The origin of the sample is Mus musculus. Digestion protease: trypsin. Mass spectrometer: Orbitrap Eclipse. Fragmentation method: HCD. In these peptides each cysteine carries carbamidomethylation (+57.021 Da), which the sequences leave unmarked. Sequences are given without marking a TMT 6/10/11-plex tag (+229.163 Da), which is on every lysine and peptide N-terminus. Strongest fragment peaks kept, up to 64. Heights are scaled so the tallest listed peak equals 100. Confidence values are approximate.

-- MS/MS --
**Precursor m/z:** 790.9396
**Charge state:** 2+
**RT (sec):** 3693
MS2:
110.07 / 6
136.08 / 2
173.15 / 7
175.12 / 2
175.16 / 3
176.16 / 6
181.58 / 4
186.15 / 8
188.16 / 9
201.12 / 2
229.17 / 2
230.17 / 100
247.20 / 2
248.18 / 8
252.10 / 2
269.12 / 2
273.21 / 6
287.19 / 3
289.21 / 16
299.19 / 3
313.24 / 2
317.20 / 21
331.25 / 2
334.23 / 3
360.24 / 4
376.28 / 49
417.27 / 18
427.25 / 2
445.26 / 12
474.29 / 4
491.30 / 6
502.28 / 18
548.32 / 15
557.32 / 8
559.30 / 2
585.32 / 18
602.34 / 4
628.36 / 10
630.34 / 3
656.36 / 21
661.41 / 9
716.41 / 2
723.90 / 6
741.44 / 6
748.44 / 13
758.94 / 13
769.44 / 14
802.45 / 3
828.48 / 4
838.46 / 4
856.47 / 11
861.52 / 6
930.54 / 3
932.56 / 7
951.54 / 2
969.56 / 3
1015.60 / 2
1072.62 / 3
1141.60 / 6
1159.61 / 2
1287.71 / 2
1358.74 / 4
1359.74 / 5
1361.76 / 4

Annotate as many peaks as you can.
m/z 376.28: y1 +K
m/z 491.30: y2 +D
m/z 548.32: y3 +G
m/z 661.41: y4 +L
m/z 748.44: y5 +S
m/z 861.52: y6 +L
m/z 932.56: y7 +A
m/z 317.20: b1 +S
m/z 445.26: b2 +Q
m/z 502.28: b3 +G
m/z 1015.60: y8-CH4SO
m/z 1072.62: y9-CH4SO
m/z 427.25: b2-H2O
m/z 585.32: b4-CH4SO
m/z 656.36: b5-CH4SO
m/z 769.44: b6-CH4SO
m/z 856.47: b7-CH4SO
m/z 969.56: b8-CH4SO
m/z 1141.60: b10-CH4SO
m/z 289.21: a1
m/z 417.27: a2
m/z 474.29: a3
m/z 758.94: parent-CH4SO(2+)
m/z 230.17: whole tag

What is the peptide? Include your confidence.
SQGM(+15.99)ALSLGDK, probability 99%